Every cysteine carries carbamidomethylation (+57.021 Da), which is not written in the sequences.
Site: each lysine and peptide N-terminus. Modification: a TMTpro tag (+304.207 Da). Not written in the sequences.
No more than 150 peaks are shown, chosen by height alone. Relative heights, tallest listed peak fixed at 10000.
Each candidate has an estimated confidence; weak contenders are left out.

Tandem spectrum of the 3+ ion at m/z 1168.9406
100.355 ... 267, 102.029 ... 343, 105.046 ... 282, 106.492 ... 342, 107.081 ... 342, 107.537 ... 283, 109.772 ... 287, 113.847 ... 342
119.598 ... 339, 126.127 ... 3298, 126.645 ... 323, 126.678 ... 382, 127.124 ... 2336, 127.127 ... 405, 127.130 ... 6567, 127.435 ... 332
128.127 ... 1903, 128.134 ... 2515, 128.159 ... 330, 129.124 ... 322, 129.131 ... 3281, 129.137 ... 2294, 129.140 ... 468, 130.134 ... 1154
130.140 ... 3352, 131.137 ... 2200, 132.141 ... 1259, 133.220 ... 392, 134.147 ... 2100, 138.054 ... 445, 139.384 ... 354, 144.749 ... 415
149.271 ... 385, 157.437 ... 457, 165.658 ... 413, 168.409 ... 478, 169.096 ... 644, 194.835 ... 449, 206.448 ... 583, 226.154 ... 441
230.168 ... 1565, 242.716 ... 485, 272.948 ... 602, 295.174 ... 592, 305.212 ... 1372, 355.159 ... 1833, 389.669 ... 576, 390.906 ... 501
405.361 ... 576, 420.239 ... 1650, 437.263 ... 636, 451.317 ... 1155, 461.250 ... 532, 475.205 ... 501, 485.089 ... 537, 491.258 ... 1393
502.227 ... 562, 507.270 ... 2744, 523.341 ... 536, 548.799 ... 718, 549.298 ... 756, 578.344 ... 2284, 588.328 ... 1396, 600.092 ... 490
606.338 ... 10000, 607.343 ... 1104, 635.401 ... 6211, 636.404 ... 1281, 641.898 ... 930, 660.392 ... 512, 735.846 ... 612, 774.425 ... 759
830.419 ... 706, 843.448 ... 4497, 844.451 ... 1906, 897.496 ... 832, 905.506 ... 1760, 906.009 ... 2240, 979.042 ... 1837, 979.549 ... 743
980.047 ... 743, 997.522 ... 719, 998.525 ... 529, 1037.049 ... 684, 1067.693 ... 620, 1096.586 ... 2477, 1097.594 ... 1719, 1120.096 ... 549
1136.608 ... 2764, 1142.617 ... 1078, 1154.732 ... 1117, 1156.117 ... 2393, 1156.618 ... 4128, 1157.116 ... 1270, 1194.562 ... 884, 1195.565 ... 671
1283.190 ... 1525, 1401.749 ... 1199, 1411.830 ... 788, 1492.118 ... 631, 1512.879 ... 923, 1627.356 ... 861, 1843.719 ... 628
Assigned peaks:
m/z 451.317: y1 +K
m/z 635.401: y3 +PS
m/z 1067.693: y4 +K
m/z 1154.732: y5 +S
m/z 641.898: y6++ +Q
m/z 1411.830: y7 +E
m/z 1512.879: y8 +T
m/z 905.506: y11++ +PAE
m/z 979.042: y12++ +F
m/z 1156.117: y16++
m/z 420.239: b1 +D
m/z 507.270: b2 +S
m/z 606.338: b3 +V
m/z 774.425: b5 +PA
m/z 1194.562: b9
m/z 588.328: b3-H2O
m/z 843.448: b6-H3PO4
m/z 997.522: b8-H3PO4
m/z 1096.586: b9-H3PO4
m/z 578.344: a3
m/z 169.096: PA internal
m/z 355.159: PAAD internal
m/z 502.227: PAADF internal
m/z 305.212: tag ion
m/z 126.127: reporter ion
m/z 127.124: reporter ion
m/z 127.127: reporter ion
m/z 127.130: reporter ion
m/z 128.127: reporter ion
m/z 128.134: reporter ion
m/z 129.124: reporter ion
m/z 129.131: reporter ion
m/z 129.137: reporter ion
m/z 129.140: reporter ion
m/z 130.134: reporter ion
m/z 130.140: reporter ion
m/z 131.137: reporter ion
m/z 132.141: reporter ion
m/z 134.147: reporter ion
m/z 607.343: b3 isotope
m/z 636.404: y3 isotope
m/z 844.451: b6-H3PO4 isotope
m/z 906.009: y11++ isotope
m/z 979.549: y12++ isotope
m/z 980.047: y12++ 2nd isotope
m/z 998.525: b8-H3PO4 isotope
m/z 1097.594: b9-H3PO4 isotope
m/z 1156.618: y16++ isotope
m/z 1157.116: y16++ 2nd isotope
m/z 1195.565: b9 isotope
Candidates:
1. DSVPAS[Phospho]PGVPAADFPAETEQSKPSK: 0.99
PTMs: phosphorylation on S6
Formula: C133[13C]21H246N31[15N]6O52P
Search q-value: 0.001
Measured neutral mass: 3503.800 Da
Order taken from the database: P4-A5, S6-V9, P10-D13, P15-E17, P23-S24

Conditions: Experimental condition: fraction: 6. Enzyme used for proteolysis: trypsin. Note that fragmentation was by HCD.